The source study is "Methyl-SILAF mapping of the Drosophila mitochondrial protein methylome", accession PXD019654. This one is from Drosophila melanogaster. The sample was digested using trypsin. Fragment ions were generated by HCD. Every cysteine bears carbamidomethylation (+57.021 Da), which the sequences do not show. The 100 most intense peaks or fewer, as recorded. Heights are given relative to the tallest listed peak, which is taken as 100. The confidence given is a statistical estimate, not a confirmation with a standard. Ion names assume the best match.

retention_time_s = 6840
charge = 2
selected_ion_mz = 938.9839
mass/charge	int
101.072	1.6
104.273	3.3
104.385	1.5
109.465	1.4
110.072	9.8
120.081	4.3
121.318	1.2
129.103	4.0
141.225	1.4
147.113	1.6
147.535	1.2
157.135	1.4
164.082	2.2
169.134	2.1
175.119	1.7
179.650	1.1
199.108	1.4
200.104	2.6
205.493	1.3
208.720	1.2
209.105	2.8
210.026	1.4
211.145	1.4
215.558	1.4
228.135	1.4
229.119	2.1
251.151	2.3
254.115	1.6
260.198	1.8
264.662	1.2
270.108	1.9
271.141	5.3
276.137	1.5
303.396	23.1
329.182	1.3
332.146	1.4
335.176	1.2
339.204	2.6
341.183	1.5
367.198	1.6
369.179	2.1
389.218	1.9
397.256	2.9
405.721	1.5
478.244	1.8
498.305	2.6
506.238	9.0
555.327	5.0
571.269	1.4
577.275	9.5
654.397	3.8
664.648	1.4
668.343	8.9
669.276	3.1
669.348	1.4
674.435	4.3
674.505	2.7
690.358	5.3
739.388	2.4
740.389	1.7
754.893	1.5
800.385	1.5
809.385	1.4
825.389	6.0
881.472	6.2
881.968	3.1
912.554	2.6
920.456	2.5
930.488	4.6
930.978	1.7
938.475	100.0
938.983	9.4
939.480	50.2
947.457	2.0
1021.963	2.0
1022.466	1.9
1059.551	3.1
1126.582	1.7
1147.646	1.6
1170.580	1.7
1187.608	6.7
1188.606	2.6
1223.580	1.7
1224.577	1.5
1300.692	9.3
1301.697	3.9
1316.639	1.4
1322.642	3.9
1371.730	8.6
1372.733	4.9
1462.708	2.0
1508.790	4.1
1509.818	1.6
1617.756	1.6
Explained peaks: 147.113 y_1 +K; 260.198 y_2 +L; 397.256 y_3 +H; 498.305 y_4 +T; 555.327 y_5 +G; 654.397 y_6 +V; 1059.551 y_9 +EFE; 1187.608 y_10 +Q; 1300.692 y_11 +I; 1371.730 y_12 +A; 1508.790 y_13 +H; 754.893 y_13++; 881.472 y_16++ +GPV; 270.108 b_3 +N(+0.98)GP; 369.179 b_4 +V; 506.238 b_5 +H; 577.275 b_6 +A; 690.358 b_7 +I; 947.457 b_9 +QE; 1223.580 b_11 +FE; 1322.642 b_12 +V; 1617.756 b_15 +GTH; 809.385 b_15++; 129.103 y_1-H2O; 1170.580 y_10-NH3; 1462.708 b_14-H2O; 800.385 b_15-H2O++; 341.183 a_4; 478.244 a_5; 938.983 precursor++; 209.105 int(HA); 229.119 int(EV); 251.151 int(HL); 101.072 immonium Q; 110.072 immonium H; 120.081 immonium F; 881.968 y_16++ isotope; 1188.606 y_10 isotope; 1224.577 b_11 isotope; 1301.697 y_11 isotope; 1372.733 y_12 isotope
Possible peptides:
#1 N(+0.98)GPVHAIQEFEVGTHLK 0.99
Intensity explained: 36%; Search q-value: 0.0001; Measured neutral mass: 1875.953 Da